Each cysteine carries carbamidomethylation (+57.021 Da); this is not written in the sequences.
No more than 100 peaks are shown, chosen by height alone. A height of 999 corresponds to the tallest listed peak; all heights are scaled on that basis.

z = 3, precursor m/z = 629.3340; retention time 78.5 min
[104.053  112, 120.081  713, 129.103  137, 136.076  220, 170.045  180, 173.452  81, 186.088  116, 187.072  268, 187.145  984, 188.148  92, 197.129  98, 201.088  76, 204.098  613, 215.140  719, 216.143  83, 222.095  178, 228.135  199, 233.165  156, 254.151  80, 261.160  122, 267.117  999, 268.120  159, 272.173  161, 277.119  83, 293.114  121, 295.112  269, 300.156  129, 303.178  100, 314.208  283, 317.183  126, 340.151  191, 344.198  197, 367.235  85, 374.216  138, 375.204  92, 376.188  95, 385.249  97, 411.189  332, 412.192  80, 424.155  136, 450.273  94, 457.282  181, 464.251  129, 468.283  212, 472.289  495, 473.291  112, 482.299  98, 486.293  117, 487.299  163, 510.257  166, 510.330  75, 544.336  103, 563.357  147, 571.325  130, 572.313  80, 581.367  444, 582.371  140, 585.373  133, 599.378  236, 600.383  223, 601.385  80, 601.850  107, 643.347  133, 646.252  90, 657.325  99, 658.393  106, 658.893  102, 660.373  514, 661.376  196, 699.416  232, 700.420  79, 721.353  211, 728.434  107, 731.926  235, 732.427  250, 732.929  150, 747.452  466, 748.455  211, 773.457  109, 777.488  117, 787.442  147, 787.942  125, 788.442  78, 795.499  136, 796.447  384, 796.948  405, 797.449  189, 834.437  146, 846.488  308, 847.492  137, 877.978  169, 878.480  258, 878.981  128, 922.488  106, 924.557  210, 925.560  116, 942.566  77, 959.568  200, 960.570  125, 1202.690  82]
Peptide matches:
* MYEFLDKLFNISLPR	99%
Elemental formula: C89H136N20O23S
Calculated mass: 1884.9808 Da
Precursor mass error: -0.3 ppm
Share of listed intensity explained: 42%
Observed mass: 1884.980 Da
Order not shown by the fragments: S12-L13, P14-R15
Peak identities: 267.117 a2; 120.081 imm. F; 472.289 y4; 796.948 y13^2+ 13C; 796.447 y13^2+; 846.488 y7; 314.208 internal-ISL; 295.112 b2; 878.480 y14^2+ 13C; 732.427 y12^2+ 13C; 731.926 y12^2+; 699.416 y6; 136.076 imm. Y; 959.568 y8; 228.135 y4-17^2+; 797.449 y13^2+ 13C2; 877.978 y14^2+; 272.173 y2; 268.120 a2 13C; 732.929 y12^2+ 13C2; 787.442 y13-18^2+; 847.492 y7 13C; 424.155 b3; 585.373 y5; 878.981 y14^2+ 13C2; 787.942 y13-18^2+ 13C; 960.570 y8 13C; 473.291 y4 13C; 104.053 imm. M; 601.850 y10^2+; 658.393 y11^2+; 544.336 y9^2+; 658.893 y11^2+ 13C; 376.188 internal-FLD; 375.204 internal-LFN; 1202.690 y10; 700.420 y6 13C; 788.442 y13-18^2+ 13C2

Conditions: The sample: organism: mouse cecal microbiota; treatment: 100% U-13C glucose labelling; medium: deoxygenated M9 medium with 0.3 g/L sodium thioglycolate; setting: anaerobic incubation. Digested with trypsin. Acquired on Orbitrap Fusion Lumos with HCD.